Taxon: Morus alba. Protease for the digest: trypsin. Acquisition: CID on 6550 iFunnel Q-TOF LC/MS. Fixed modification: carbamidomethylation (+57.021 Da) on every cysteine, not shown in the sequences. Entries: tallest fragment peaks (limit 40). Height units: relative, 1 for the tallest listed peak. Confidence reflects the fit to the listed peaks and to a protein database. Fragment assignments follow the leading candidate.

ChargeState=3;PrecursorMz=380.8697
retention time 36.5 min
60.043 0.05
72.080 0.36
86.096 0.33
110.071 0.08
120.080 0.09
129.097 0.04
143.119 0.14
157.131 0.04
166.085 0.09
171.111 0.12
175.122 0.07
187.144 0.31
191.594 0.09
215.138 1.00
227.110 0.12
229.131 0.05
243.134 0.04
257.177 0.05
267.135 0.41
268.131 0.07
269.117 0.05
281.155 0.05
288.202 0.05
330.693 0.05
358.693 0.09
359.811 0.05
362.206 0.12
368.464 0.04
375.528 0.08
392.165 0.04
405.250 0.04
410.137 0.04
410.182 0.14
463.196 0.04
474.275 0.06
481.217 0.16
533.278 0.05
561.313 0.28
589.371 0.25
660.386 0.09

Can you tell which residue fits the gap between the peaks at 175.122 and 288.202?
The observed gap, 113.080, agrees with the residue mass of leucine or isoleucine (L/I), 113.084.

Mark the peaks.
175.122 y1, 288.202 y2, 474.275 y3, 561.313 y4, 660.386 y5, 330.693 y5 2+, 410.182 b4, 481.217 b5, 229.131 y3-NH3 2+, 392.165 b4-H2O, 463.196 b5-H2O, 60.043 immonium S, 72.080 immonium V, 86.096 immonium L/I, 110.071 immonium H

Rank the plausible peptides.
- HGNTAVSWIR 99%

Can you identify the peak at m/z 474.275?
The identity of the m/z 474.275 peak is y3: the last 3 residues (WIR), charge 1+.

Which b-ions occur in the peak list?
b4 and b5.

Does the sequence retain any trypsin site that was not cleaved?
There are none.

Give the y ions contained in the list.
y1, y2, y3, y4 and y5.